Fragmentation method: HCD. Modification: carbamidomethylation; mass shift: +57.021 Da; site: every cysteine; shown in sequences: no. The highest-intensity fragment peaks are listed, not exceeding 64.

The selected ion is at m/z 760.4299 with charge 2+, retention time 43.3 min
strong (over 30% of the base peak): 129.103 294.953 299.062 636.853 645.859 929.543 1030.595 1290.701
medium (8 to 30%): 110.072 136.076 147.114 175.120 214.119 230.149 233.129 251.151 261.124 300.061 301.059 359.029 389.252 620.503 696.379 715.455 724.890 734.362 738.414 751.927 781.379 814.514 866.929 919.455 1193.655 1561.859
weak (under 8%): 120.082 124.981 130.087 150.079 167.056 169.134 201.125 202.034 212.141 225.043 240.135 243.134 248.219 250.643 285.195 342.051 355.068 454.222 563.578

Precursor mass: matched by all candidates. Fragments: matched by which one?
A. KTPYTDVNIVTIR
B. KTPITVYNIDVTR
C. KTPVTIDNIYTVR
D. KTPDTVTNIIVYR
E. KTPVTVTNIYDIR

A - KTPYTDVNIVTIR. How many b and y ions does each candidate match? 12 for A, 7 for B, 6 for C, 6 for D and 6 for E.

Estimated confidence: secure
Peak identities:
* 645.859 = y11++
* 1290.701 = y11
* 1030.595 = y9
* 636.853 = y11-H2O++
* 929.543 = y8
* 214.119 = int. VN
* 751.927 = precursor-NH3++
* 261.124 = int. PY
* 1193.655 = y10
* 715.455 = y6
* 175.120 = y1
* 230.149 = b2
* 233.129 = int. PY-CO
* 136.076 = Imm-Y
* 814.514 = y7
* 919.455 = b8
* 696.379 = y12++
* 389.252 = y3
* 201.125 = int. VT
* 212.141 = b2-H2O